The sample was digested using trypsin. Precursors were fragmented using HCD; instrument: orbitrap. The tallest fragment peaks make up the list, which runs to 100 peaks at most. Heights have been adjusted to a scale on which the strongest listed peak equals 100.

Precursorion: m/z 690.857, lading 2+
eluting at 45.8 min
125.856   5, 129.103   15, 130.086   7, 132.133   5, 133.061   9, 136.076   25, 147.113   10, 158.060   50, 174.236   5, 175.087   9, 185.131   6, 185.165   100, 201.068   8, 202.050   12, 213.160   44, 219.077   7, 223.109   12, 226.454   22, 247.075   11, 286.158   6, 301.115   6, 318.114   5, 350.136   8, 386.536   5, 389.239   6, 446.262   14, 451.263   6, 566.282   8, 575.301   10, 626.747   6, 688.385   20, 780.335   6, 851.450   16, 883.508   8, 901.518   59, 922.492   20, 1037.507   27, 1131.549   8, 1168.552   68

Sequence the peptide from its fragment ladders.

The precursor appears at m/z 690.857 with charge 2+; its neutral mass is 1379.699 Da.

Series: y; read from: C-terminus; start: water plus a proton (19.018):
y1 147.113: +128.095 = K
y3 389.239: +242.126 = tentatively E + L/I, or K + N, order unknown
y4 446.262: +57.023 = G
y5 575.301: +129.039 = E
y6 688.385: +113.084 = L/I
y7 851.450: +163.065 = Y
y8 922.492: +71.042 = A
y9 1037.507: +115.015 = D
y10 1168.552: +131.045 = M
From the last y ion up to MH+: 212.15 = tentatively L/I + V, order unknown

So far the sequence reads [gap 212.15]MDAYLEG[gap 242.126]K, with masses in place of the unread parts. Read L as L or I.

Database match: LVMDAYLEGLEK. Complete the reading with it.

212.15 = LV (calculated 212.152)
242.126 = LE (calculated 242.127)
The whole peptide comes to 1379.701 Da, against 1379.699 measured.

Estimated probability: 99%
Ions assigned: 147.11 y1 +K | 389.24 y3 +LE | 446.26 y4 +G | 575.30 y5 +E | 688.39 y6 +L | 851.45 y7 +Y | 922.49 y8 +A | 1037.51 y9 +D | 1168.55 y10 +M | 213.16 b2 +LV | 129.10 y1-18 | 130.09 y1-17 | 185.17 a2 | 247.08 internal MD | 318.11 internal MDA | 350.14 internal DAY | 136.08 Imm-Y